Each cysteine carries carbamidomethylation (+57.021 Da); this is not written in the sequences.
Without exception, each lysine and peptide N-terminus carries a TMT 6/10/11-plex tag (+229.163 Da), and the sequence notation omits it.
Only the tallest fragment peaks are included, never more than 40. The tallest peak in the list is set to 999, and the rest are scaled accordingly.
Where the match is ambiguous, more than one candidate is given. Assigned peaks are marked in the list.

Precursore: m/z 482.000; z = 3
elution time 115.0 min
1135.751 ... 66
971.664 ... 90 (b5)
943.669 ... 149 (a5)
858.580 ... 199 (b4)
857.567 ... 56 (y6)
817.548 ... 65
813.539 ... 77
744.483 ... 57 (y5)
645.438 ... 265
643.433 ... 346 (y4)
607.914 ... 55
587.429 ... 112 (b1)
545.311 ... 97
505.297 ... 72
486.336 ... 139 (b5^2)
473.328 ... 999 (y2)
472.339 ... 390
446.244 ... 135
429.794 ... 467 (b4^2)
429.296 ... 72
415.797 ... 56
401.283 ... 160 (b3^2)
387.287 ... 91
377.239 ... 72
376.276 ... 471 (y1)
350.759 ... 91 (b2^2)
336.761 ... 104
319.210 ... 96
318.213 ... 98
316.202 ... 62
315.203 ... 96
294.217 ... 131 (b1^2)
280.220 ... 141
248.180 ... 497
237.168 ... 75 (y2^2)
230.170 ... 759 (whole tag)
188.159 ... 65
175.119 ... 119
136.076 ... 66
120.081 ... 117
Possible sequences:
* KLTGIPK 0.99
Modifications: only the fixed ones | Formula: C59[13C]12H125N12[15N]3O15 | Theoretical neutral mass: 1442.9793 Da | Explained intensity: 59% | Bond coverage: 6 of 6 | Protein: Biglycan (BGN, P21810) | Residues: 219-225 | Organism: Homo sapiens | Order taken from the database: none

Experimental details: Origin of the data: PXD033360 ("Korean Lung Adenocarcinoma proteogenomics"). Source organism: Homo sapiens. Recorded for this sample: material: lung tissue; clinical group: never-smoker lung adenocarcinoma without EGFR or ALK alteration; extract: tryptic peptides, high-pH reversed-phase fraction, global proteome; fraction: 7. Digestion protease: trypsin. Fragmentation by HCD; spectra measured on Q Exactive.